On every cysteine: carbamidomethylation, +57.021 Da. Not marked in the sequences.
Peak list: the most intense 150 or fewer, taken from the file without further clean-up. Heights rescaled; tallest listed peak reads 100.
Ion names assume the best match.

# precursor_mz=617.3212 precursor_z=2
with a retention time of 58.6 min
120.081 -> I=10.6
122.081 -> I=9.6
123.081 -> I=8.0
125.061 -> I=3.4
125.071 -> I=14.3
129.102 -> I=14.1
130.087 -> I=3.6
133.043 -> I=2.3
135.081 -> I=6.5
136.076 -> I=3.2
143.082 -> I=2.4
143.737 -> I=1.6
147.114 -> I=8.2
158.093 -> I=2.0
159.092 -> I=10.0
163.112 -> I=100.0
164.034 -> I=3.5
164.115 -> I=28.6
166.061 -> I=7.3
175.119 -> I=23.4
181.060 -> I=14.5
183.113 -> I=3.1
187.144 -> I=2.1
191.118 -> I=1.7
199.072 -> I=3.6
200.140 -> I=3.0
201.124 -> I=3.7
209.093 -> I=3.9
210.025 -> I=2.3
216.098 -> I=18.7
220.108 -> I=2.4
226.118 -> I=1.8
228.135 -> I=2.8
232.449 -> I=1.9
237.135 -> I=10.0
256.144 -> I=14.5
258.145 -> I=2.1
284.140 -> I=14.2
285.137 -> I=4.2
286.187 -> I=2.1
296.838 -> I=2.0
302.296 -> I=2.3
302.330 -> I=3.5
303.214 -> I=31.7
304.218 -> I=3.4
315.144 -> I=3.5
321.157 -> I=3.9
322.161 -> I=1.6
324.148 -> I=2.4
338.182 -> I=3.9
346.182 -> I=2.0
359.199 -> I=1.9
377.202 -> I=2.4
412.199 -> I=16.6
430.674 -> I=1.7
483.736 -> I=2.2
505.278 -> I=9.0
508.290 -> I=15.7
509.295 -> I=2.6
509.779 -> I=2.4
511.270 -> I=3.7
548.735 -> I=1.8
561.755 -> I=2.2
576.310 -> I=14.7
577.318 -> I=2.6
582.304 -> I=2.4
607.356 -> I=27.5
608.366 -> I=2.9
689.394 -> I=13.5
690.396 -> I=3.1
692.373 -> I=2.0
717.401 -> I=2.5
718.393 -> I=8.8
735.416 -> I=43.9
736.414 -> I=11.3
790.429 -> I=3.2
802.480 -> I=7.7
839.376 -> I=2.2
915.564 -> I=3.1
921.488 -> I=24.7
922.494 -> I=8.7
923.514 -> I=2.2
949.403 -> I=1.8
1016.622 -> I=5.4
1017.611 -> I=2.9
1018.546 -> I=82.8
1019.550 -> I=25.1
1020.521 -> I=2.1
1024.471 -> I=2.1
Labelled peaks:
175.119	y1
338.182	y2
508.290	y4
607.356	y5
735.416	y6
921.488	y7
1018.546	y8
509.779	y8^2+
216.098	b2
158.093	y1-NH3
321.157	y2-NH3
718.393	y6-NH3
199.072	b2-NH3
412.199	QPW internal
511.270	PWQV internal
582.304	PWQVA internal
136.076	immonium Y
159.092	immonium W
322.161	y2-NH3 isotope
509.295	y4 isotope
736.414	y6 isotope
922.494	y7 isotope
1019.550	y8 isotope
Possible sequences: {"SQPWQVAVYR": "99%"}
Precursor mass error: -1.9 ppm | Explained intensity: 43% | Observed mass: 1232.628 Da | Peptide ends: one end was not made by the enzyme | Order taken from the database: S1-Q2, A7-V8

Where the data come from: The biological material was derived from Mus musculus. Proteins were subjected to digestion with trypsin. The peptide ions were fragmented by HCD; the mass spectrometer was Q Exactive.